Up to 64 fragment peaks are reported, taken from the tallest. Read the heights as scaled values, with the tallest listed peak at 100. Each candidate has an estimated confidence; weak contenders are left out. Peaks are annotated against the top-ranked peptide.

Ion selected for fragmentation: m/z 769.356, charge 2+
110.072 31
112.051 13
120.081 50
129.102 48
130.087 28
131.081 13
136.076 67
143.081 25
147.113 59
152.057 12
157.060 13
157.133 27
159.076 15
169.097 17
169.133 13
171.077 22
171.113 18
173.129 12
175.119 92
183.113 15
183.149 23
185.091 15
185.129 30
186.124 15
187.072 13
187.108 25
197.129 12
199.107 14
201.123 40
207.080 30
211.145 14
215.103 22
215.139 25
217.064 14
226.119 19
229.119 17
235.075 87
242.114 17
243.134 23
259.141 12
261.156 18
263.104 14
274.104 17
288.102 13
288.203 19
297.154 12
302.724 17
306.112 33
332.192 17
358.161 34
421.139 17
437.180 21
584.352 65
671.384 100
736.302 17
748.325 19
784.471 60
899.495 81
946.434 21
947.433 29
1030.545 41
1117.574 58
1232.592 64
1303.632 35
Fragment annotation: 175.119 y1 | 288.203 y2 | 584.352 y5 | 671.384 y6 | 784.471 y7 | 899.495 y8 | 1030.545 y9 | 1117.574 y10 | 1232.592 y11 | 1303.632 y12 | 235.075 b2 | 306.112 b3 | 421.139 b4 | 171.077 b2-CH4SO | 217.064 b2-H2O | 242.114 b3-CH4SO | 288.102 b3-H2O | 207.080 a2 | 131.081 internal SA-CO | 157.133 internal AI-CO | 159.076 internal SA | 173.129 internal IS-CO | 183.113 internal IS-H2O | 185.091 internal SP | 185.129 internal AI | 187.072 internal AD | 201.123 internal IS | 226.119 internal PQ | 229.119 internal DI | 274.104 internal SAD | 297.154 internal PQA
Best match: M[Oxidation]SADSMDISPQAIR
Confidence in the match: confident, 99%
PTMs: oxidation on M1 | Formula: C61H104N18O24S2 | Monoisotopic mass: 1536.6912 Da | Cleavages seen: 10 of 13 | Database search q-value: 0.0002 | Protein match: LDL receptor repeat-containing protein egg-1 (egg-1, Q09967) | Residues: 78-91 | Measured neutral mass: 1536.697 Da | Stretches of unproven order: M1-S2, P10-A12

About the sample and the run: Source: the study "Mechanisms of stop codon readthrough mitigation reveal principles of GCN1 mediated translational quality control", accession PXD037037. The study's record names Caenorhabditis elegans and Homo sapiens. Digestion enzyme: trypsin. Peptides were fragmented with HCD and the spectra were recorded on Q Exactive HF.